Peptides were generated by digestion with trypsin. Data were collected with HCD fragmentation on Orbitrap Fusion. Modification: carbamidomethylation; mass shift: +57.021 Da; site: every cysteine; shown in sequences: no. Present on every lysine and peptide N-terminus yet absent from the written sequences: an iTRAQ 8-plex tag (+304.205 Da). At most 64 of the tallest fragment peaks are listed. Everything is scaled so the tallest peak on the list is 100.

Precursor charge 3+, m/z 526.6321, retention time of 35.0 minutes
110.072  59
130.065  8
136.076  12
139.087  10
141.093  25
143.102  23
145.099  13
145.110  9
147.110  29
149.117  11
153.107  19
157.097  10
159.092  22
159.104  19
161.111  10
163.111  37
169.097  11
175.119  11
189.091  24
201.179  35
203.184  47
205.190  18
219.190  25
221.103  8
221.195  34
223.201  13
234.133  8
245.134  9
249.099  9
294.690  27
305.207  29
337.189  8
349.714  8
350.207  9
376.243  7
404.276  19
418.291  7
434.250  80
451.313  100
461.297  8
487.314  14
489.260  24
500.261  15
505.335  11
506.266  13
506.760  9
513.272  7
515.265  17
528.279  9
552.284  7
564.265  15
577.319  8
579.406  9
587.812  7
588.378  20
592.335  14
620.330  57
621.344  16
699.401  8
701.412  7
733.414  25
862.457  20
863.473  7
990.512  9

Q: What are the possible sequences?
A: EWLEQHK, very likely

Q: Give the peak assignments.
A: y_1 (451.31), b_1 (434.25), imm H (110.07), b_2 (620.33), y_2++ (294.69), b_3 (733.41), imm W (159.09), y_2 (588.38), b_4 (862.46), a_2 (592.34), y_3-NH3++ (350.21), b_5 (990.51), y_3-NH3 (699.40)

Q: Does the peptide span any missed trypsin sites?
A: Zero missed sites.

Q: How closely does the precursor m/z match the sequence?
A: That is an error of -5.0 ppm, since the calculated m/z is 526.6347.